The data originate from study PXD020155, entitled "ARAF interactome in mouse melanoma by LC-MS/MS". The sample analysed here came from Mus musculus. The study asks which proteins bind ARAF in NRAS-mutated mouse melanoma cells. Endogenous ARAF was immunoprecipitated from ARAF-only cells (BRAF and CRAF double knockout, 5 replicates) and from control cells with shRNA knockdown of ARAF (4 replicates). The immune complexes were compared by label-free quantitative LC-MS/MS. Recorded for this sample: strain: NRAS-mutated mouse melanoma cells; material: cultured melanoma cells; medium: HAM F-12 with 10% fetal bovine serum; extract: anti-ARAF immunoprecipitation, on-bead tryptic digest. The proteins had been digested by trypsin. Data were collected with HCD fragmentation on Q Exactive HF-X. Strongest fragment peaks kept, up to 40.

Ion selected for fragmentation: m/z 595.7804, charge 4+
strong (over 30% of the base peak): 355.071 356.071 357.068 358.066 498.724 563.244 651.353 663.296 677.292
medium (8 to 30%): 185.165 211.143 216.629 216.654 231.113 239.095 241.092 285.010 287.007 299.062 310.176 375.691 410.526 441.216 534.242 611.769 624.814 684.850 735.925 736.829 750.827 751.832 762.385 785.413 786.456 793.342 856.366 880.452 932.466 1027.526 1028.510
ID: RRGHNEMDEPMFTQPLMYK [almost certain]
Chemical formula: C102H158N30O30S3 | Monoisotopic mass: 2379.0922 Da | Precursor mass error: +0.1 ppm | Intensity explained: 46% | Backbone bonds with an ion: 9 of 18 | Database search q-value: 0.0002 | Protein match: 2-oxoglutarate dehydrogenase-like, mitochondrial (Ogdhl, E9Q7L0) | Residues: 516-534 | Measured neutral mass: 2379.092 Da
Peak labels:
211.143 internal PL
310.176 y2
375.691 b6(2+)
441.216 y3
498.724 b8(2+)
563.244 b9(2+)
611.769 b10(2+)
651.353 y5
677.292 b11(2+)
750.827 b12(2+)
762.385 y6-NH3
856.366 b14-H2O(2+)
880.452 y7
1027.526 y8